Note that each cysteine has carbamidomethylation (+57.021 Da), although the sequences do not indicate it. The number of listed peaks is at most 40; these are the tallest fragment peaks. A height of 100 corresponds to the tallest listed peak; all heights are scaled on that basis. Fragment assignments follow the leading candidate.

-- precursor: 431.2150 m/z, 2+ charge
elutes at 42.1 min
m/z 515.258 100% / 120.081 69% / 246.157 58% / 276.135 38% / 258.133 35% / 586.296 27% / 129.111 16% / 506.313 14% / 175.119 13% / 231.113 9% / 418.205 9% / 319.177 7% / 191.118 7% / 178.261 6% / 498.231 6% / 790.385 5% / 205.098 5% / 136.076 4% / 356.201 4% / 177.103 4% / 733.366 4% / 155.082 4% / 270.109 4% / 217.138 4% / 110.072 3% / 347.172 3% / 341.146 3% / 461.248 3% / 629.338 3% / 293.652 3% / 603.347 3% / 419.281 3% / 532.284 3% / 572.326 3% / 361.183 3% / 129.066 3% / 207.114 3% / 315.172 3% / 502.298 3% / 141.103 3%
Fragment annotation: 175.119 -> y1 +R, 246.157 -> y2 +A, 361.183 -> y3 +D, 418.205 -> y4 +G, 515.258 -> y5 +P, 258.133 -> y5²⁺, 586.296 -> y6 +A, 293.652 -> y6²⁺, 733.366 -> y7 +F, 790.385 -> y8 +G, 129.066 -> b2 +AG, 276.135 -> b3 +F, 347.172 -> b4 +A, 498.231 -> y5-NH3, 319.177 -> a4, 155.082 -> int(PG), 177.103 -> int(GF-CO), 205.098 -> int(GF), 270.109 -> int(PGD), 341.146 -> int(APGD), 120.081 -> imm(F)
Peptide: AGFAPGDAR
Estimated probability: 0.99
PTMs: none; Precursor mass error: +1.6 ppm; Intensity explained: 81%; Bonds covered: 8 of 8; Source protein: NADH-quinone oxidoreductase (nuoG1, Q2K9S6); Stretches of unproven order: none

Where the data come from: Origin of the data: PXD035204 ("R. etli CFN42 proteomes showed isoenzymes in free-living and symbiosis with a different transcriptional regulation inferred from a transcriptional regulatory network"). The sample was taken from Rhizobium etli CFN 42. The protease here was trypsin. Peptides were fragmented with HCD and the spectra were recorded on LTQ.